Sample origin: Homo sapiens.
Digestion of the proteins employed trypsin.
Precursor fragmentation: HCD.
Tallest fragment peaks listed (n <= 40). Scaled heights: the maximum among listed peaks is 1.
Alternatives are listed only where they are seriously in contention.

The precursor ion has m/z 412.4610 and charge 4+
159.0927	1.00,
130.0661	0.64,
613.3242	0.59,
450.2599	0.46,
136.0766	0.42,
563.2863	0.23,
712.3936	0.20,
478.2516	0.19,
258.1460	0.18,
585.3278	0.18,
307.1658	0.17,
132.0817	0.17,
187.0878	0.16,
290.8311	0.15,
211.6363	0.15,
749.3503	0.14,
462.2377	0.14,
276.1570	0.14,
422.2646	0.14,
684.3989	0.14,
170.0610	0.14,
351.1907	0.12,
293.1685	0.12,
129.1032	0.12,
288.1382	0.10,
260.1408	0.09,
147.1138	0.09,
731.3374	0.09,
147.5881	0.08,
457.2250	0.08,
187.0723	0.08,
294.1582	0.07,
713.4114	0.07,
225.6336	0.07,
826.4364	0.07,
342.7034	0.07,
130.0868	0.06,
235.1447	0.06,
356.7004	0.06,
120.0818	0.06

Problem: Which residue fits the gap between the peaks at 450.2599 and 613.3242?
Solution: gap=163.0643; residue=tyrosine (Y); residue mass=163.0633

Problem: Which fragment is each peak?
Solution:
* 129.1032 = y1-H2O
* 130.0868 = y1-NH3
* 136.0766 = immonium Y
* 147.1138 = y1
* 147.5881 = b2^2+
* 159.0927 = immonium W
* 187.0723 = internal-GE
* 225.6336 = b4^2+
* 258.1460 = y2-H2O
* 260.1408 = internal-TW-CO
* 276.1570 = y2
* 288.1382 = internal-TW
* 294.1582 = internal-HGV
* 307.1658 = b5^2+
* 351.1907 = b3
* 356.7004 = b6^2+
* 422.2646 = a4
* 450.2599 = b4
* 457.2250 = internal-HGVY
* 462.2377 = y3
* 478.2516 = b8^2+
* 563.2863 = y4
* 585.3278 = a5
* 613.3242 = b5
* 684.3989 = a6
* 712.3936 = b6
* 731.3374 = y6-H2O
* 749.3503 = y6

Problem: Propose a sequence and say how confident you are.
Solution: RHGVYVWGETWEK
Confidence: confident
Not ruled out: none

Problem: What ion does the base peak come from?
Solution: mz=159.0927; ion=immonium W; description=the immonium ion of tryptophan

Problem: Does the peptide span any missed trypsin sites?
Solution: 1, C-terminal to R1.